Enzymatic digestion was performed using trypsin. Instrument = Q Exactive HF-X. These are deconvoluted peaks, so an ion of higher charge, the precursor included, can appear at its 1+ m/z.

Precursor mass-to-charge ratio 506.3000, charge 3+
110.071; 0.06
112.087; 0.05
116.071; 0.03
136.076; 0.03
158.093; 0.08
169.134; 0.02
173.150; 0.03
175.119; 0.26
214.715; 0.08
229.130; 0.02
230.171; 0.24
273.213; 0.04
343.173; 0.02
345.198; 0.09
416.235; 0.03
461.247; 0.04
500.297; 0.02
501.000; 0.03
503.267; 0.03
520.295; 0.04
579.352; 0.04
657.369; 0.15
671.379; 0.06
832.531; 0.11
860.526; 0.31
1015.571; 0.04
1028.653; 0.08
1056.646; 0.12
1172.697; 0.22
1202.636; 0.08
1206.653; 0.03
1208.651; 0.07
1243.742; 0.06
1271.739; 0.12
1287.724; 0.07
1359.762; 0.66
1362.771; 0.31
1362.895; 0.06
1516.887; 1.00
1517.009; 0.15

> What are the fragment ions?
175.12 y1+ +R, 461.25 y4+ +TNA, 657.37 y6+ +PV, 1172.70 y9+ +ASK(tmt), 345.20 b1+ +(tmt)-D, 416.24 b2+ +A, 503.27 b3+ +S, 860.53 b4+ +K(tmt), 1056.65 b6+ +PV, 579.35 b7++ +T, 1271.74 b8+ +N, 158.09 y1-NH3+, 229.13 y2-NH3+, 343.17 y3-NH3+, 832.53 a4+, 1028.65 a6+, 1243.74 a8+, 500.30 prec-H2O+++, 1516.89 prec+, 112.09 imm R-NH3, 230.17 cleaved tag

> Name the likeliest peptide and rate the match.
(tmt)-DASK(tmt)PVTNAR
Probability: 0.99

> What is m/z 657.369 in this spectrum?
That peak, m/z 657.369, is y6+: the last 6 residues (PVTNAR), charge 1+.

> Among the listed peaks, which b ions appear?
b1, b2, b3, b4, b6, b7 and b8.

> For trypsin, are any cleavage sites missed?
There are none.